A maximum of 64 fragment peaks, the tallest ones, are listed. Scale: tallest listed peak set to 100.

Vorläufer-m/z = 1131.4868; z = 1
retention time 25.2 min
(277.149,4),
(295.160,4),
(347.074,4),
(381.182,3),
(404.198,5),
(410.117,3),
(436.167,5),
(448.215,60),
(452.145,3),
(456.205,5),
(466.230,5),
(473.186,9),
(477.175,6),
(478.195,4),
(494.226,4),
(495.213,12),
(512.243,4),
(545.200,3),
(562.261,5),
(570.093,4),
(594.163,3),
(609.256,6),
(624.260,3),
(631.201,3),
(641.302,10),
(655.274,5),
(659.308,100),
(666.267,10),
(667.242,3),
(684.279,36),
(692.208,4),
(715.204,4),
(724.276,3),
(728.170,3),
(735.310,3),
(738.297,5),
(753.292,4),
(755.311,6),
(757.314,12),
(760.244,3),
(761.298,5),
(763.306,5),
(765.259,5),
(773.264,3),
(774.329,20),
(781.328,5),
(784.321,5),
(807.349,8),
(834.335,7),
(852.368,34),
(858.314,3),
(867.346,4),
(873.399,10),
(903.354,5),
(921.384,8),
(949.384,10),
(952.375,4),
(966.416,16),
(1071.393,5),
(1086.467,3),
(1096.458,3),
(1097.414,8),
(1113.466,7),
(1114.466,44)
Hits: {"EEVDPNPANF": "almost certain"}
Mods: none; Theoretical neutral mass: 1130.4880 Da; Explained intensity: 64%; Species: Homo sapiens; Observed mass: 1130.480 Da; Order taken from the database: none
Annotation: y4 448.215, b4 473.186, internal PNPAN 494.226, y5 562.261, y6 659.308, b6-H2O 666.267, b6-NH3 667.242, b6 684.279, y7-NH3 757.314, b7-H2O 763.306, y7 774.329, b7 781.328, b8 852.368, y8 873.399, b9-NH3 949.384, b9 966.416, prec-H2O 1113.466, prec-NH3 1114.466

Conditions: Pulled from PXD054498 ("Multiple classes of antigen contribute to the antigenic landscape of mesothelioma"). Species of origin: Homo sapiens. The sample: material: pleural effusion cells; clinical group: epithelioid malignant pleural mesothelioma; extract: HLA class I peptides (W6/32 immunoprecipitation). Was there a digestion step? No, the peptides were measured without protease treatment. Instrument = Bruker Daltonics timsTOF series.